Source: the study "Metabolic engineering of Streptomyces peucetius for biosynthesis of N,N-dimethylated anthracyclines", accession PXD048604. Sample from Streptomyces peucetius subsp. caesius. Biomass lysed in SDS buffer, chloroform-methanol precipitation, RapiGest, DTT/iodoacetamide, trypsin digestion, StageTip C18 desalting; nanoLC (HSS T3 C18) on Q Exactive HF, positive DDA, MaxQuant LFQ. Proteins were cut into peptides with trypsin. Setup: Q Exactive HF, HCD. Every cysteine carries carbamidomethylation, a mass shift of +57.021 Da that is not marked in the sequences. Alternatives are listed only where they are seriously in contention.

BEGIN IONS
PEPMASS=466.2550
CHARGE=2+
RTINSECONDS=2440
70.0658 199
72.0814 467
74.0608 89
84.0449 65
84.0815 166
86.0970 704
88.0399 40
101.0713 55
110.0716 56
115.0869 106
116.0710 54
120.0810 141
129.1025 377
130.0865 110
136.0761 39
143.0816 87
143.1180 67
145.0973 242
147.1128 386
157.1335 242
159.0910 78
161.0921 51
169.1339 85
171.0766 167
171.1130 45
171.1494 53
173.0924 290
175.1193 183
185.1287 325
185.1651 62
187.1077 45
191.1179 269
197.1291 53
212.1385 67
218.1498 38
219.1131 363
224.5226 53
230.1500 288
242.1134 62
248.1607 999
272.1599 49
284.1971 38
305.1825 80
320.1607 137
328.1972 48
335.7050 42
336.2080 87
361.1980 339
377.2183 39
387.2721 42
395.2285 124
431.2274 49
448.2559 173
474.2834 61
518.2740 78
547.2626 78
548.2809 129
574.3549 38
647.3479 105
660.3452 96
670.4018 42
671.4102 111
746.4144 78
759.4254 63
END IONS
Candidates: {"TAVLADWR": "80%", "TAVLDAWR": "20%"}
Precursor neutral mass: 930.495 Da
Peak assignments (best match): 175.12 = y1, 361.20 = y2, 547.26 = y4, 660.35 = y5, 173.09 = b2, 272.16 = b3, 74.06 = a1, 145.10 = a2, 72.08 = immonium V, 86.10 = immonium L/I, 88.04 = immonium D, 159.09 = immonium W
Further peaks fit a co-eluting peptide: IAVVGWSAK [z=2] - 147.11 = y1, 185.13 = b2, 218.15 = y2, 284.20 = b3, 305.18 = y3, 548.28 = y5, 647.35 = y6, 746.41 = y7